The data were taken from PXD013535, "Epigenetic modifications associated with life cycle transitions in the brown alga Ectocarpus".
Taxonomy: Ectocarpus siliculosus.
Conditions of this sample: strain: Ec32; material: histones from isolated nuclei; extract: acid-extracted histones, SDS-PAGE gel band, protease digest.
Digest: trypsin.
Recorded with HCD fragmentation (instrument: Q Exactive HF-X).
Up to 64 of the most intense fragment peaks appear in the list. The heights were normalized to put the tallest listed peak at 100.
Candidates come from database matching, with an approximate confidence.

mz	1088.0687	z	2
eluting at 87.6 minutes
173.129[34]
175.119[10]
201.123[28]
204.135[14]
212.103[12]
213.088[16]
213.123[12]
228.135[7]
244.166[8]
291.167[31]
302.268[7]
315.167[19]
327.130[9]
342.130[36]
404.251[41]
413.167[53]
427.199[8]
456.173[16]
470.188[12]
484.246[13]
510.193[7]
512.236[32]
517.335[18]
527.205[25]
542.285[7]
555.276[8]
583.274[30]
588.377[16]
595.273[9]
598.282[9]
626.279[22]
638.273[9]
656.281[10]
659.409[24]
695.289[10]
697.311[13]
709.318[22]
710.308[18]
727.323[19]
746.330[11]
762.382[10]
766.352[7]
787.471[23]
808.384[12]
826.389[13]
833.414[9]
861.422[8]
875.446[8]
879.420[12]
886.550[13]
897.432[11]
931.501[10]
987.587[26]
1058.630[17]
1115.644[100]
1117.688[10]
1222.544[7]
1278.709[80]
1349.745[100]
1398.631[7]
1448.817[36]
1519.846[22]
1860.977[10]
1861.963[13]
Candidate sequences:
  SINPDEAVAYGATVQAAILSGK, probability 99%
Mods: none
Chemical formula: C95H155N25O33
Calculated mass: 2174.1219 Da
Precursor error: +0.4 ppm
Explained intensity: 76%
Cleavages seen: 16 of 21
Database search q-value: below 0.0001
Protein match: Molecular chaperones HSP70/HSC70, HSP70 superfamily (HSP, D8LI58)
Organism: Ectocarpus siliculosus
Observed mass: 2174.123 Da
Peak labels: 204.135 = y2, 291.167 = y3, 404.251 = y4, 517.335 = y5, 588.377 = y6, 659.409 = y7, 787.471 = y8, 987.587 = y10, 1058.630 = y11, 1115.644 = y12, 1278.709 = y13, 1349.745 = y14, 1448.817 = y15, 1519.846 = y16, 1860.977 = y19, 201.123 = b2, 315.167 = b3, 727.323 = b7, 826.389 = b8, 897.432 = b9, 638.273 = b6-H2O, 709.318 = b7-H2O, 710.308 = b7-NH3, 808.384 = b8-H2O, 879.420 = b9-H2O, 173.129 = a2, 212.103 = NP internal, 213.088 = PD internal, 228.135 = IN internal, 327.130 = NPD internal, 342.130 = PDE internal, 413.167 = PDEA internal, 456.173 = NPDE internal, 512.236 = PDEAV internal, 583.274 = PDEAVA internal